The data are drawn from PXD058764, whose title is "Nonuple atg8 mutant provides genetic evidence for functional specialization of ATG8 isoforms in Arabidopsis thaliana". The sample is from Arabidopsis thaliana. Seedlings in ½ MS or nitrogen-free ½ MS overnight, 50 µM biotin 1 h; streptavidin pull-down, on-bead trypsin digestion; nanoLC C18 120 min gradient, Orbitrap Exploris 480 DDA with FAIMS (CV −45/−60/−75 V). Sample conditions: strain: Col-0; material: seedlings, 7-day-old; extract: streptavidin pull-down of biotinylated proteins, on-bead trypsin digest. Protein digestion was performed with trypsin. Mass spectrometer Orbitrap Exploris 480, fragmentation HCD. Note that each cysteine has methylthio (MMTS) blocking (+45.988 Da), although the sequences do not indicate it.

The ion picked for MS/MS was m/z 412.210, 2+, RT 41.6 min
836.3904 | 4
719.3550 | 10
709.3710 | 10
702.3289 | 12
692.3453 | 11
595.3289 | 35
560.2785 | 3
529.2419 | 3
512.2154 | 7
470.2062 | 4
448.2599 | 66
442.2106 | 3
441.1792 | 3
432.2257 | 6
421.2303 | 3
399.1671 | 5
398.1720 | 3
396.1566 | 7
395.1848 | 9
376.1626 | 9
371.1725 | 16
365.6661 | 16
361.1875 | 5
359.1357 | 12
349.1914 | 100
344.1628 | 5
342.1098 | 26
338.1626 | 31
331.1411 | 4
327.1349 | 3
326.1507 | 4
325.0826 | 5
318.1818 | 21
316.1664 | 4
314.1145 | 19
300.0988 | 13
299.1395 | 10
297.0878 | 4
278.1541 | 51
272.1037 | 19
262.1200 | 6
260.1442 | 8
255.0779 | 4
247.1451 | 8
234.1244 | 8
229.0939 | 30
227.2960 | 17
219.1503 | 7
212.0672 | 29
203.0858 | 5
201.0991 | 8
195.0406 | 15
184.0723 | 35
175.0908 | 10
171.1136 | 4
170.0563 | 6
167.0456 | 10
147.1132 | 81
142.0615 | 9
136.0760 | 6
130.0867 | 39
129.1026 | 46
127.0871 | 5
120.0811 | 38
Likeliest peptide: NNFVAMK
Reliability: 0.99
Alternative assignments: nothing close
Theoretical neutral mass: 822.4058 Da | Intensity explained: 65% | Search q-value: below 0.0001
Fragment ions: 120.0811: imm(F), 129.1026: y1-H2O+, 130.0867: y1-NH3+, 147.1132: y1+, 171.1136: internal VA, 175.0908: internal AM-CO, 201.0991: a2+, 203.0858: internal AM, 212.0672: b2-NH3+, 219.1503: internal FV-CO, 229.0939: b2+, 234.1244: internal NF-CO, 247.1451: internal FV, 260.1442: y2-H2O+, 262.1200: internal NF, 278.1541: y2+, 318.1818: internal FVA, 349.1914: y3+, 359.1357: b3-NH3+, 361.1875: internal NFV, 376.1626: b3+, 432.2257: internal NFVA, 448.2599: y4+, 529.2419: b5-NH3+, 595.3289: y5+, 692.3453: y6-NH3+, 709.3710: y6+